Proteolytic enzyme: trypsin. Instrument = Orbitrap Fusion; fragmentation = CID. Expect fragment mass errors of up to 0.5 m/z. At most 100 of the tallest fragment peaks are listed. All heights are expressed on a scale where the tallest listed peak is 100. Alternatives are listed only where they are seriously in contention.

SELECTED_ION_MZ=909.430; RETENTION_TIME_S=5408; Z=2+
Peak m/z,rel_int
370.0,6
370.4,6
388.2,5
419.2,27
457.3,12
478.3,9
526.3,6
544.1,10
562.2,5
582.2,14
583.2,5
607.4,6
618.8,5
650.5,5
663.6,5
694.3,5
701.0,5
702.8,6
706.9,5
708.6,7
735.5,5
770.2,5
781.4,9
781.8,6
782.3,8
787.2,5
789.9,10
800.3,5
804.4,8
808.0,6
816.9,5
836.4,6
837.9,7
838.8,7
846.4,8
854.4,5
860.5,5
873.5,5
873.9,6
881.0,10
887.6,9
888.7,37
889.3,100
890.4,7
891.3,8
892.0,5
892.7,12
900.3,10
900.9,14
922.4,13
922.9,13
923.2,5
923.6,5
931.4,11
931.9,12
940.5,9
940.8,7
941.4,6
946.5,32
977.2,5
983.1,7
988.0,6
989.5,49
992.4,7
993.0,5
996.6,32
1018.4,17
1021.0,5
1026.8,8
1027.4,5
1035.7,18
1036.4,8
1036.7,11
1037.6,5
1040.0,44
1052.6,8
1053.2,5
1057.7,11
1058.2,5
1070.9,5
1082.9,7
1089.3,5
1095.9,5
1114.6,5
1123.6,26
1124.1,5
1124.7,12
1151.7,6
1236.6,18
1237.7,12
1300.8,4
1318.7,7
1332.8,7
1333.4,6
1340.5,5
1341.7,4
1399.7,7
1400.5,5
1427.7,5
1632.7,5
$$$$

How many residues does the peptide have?
Length: 15 residues.

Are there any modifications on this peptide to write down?
Yes, namely formylation on the N-terminus.

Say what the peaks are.
ion	m/z
b3	419.2
y4	478.3
b4	582.2
b4 iso1	583.2
y5	607.4
y6	735.5
p-H2O++	900.3
a8	940.5
y9	1036.4
y10	1123.6
y11	1236.6
y11 iso1	1237.7
b11	1340.5
b12	1427.7

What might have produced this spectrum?
- (+27.99)-NIYYISGEDKESLMK: 90%

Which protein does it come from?
Histidine kinase/HSP90-like ATPase domain-containing protein (AB1Y20_016656, A0AB34ICA3), residues 545 to 559.